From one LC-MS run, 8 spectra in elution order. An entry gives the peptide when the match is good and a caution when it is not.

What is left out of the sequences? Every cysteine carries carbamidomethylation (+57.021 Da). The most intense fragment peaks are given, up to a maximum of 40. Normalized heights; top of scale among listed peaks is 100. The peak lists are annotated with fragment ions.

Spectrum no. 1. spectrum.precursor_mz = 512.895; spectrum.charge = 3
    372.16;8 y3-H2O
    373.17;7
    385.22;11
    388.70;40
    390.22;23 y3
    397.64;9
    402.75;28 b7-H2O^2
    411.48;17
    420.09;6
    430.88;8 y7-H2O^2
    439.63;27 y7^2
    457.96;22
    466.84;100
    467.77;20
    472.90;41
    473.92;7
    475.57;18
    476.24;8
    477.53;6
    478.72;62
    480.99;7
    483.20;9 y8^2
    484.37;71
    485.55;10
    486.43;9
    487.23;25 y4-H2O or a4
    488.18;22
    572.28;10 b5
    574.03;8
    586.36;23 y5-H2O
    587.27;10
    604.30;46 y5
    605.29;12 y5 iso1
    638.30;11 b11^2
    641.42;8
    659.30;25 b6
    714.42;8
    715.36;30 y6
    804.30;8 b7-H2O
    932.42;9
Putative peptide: NRDEGSYQ(-nh3)VDQSR
Assignment confidence: 75%
Other possibilities: nothing close
Measured neutral mass: 1535.663 Da

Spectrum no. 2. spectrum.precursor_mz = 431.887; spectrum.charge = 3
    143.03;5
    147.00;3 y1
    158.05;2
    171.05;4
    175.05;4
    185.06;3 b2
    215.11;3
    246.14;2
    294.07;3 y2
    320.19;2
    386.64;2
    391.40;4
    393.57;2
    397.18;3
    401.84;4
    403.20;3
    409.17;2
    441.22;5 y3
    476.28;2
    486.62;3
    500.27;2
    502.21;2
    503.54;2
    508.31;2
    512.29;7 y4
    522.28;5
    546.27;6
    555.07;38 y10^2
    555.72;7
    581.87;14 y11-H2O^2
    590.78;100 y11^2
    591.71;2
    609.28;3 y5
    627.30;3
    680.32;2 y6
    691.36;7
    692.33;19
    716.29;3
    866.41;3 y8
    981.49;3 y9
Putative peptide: IAKDEGAN(-nh3)AFFK
Assignment confidence: 75%
Other possibilities: nothing close
Measured neutral mass: 1292.639 Da

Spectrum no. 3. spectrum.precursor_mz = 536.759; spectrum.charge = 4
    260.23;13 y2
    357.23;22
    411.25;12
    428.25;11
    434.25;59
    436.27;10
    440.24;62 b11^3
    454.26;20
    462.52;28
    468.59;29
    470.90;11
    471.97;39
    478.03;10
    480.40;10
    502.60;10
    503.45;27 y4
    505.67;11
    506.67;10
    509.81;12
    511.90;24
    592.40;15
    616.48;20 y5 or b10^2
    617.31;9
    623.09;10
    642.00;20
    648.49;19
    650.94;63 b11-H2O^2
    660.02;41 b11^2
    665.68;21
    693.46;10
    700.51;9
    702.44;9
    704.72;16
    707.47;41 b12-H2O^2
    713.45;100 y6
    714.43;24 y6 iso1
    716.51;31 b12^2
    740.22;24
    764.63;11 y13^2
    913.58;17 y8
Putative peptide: (fo)-HGEQHEGQHYSIPLQDLK
Assignment confidence: 35%
Other possibilities: nothing close
Measured neutral mass: 2143.007 Da

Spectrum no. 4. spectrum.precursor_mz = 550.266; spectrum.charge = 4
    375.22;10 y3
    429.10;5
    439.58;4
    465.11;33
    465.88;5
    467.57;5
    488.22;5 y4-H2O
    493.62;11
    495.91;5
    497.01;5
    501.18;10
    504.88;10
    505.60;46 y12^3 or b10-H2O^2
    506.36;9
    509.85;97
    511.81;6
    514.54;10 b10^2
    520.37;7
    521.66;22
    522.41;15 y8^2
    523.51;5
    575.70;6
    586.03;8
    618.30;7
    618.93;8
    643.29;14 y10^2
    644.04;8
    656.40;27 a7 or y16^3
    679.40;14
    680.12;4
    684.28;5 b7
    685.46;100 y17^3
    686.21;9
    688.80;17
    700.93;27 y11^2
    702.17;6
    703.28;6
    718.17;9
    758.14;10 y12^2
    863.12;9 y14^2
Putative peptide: GSSNKPLNDNQWHN(deam)VMISR
Assignment confidence: 45%
Other possibilities: GSSNKPLNDN(deam)QWHNVMISR (40%); GSSNKPLNDNQ(deam)WHNVMISR (10%)
These differ only in where the modification sits.
Measured neutral mass: 2197.035 Da

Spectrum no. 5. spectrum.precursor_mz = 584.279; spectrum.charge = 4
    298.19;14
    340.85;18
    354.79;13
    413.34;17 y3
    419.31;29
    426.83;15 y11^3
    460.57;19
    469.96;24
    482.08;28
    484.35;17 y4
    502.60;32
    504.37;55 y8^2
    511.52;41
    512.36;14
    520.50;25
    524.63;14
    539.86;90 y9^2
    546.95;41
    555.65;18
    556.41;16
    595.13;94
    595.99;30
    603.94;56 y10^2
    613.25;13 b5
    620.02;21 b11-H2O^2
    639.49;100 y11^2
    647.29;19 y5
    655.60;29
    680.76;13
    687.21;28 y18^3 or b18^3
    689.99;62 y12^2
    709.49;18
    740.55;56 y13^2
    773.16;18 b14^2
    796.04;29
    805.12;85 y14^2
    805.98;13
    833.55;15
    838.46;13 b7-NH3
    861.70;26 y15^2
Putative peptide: QFSHLIETTAQACGE(me)YAHTR
Assignment confidence: 85%
Other possibilities: nothing close
Mods: methylation on E15
Monoisotopic mass: 2333.0859 Da
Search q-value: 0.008
Measured neutral mass: 2333.087 Da

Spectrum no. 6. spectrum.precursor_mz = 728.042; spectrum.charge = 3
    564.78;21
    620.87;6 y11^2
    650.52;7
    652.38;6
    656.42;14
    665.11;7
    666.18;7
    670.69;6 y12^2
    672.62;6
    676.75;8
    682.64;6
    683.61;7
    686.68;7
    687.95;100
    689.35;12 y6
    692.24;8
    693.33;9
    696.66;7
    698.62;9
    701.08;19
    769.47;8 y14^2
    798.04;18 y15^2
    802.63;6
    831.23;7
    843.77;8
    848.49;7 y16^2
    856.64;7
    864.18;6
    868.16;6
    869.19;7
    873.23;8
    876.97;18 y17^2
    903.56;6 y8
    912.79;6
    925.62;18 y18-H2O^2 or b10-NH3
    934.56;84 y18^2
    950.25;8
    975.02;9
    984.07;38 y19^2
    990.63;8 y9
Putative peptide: NTVN(deam)GTGTPVHISTLQVGETR
Assignment confidence: 98%
Other possibilities: nothing close
Mods: deamidation on N4
Monoisotopic mass: 2181.1026 Da
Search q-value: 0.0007
Measured neutral mass: 2181.104 Da

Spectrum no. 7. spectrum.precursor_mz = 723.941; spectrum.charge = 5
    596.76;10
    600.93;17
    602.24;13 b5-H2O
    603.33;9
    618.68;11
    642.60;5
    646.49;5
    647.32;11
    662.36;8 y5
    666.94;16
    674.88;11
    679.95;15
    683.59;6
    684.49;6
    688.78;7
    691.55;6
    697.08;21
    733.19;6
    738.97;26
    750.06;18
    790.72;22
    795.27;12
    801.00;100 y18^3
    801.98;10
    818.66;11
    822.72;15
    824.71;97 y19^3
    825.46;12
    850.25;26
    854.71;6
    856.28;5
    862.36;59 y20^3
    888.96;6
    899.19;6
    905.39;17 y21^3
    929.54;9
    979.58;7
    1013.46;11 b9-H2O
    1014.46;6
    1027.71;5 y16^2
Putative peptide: EAQKYPNAELAWCQEEHKNQGYYDYVKPR with an M+1 precursor
Assignment confidence: 65%
Other possibilities: nothing close
Measured neutral mass: 3614.669 Da (M+1 peak)

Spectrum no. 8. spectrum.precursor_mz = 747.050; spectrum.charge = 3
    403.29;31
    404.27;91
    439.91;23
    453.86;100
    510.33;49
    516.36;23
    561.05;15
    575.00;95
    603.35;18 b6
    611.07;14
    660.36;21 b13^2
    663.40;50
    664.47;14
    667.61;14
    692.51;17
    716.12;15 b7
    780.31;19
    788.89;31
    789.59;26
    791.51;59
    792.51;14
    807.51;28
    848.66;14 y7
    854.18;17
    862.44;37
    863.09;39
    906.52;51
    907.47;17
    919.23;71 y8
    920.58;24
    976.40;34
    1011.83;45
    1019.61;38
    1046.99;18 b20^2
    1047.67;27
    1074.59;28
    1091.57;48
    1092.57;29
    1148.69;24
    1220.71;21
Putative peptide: GLDTTDIGTCAITAIPFEKSK with an M+1 precursor
Assignment confidence: 70%
Other possibilities: nothing close
Measured neutral mass: 2238.128 Da (M+1 peak)

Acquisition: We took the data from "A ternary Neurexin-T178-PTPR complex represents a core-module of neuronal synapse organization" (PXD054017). The study's record names Mus musculus and Rattus norvegicus. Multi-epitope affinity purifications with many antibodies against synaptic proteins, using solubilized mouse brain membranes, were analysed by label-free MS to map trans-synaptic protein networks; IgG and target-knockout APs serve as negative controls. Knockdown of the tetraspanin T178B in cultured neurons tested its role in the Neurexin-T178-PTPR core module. The protease used was trypsin. Low-resolution MS/MS; allow 0.5 m/z on fragment masses.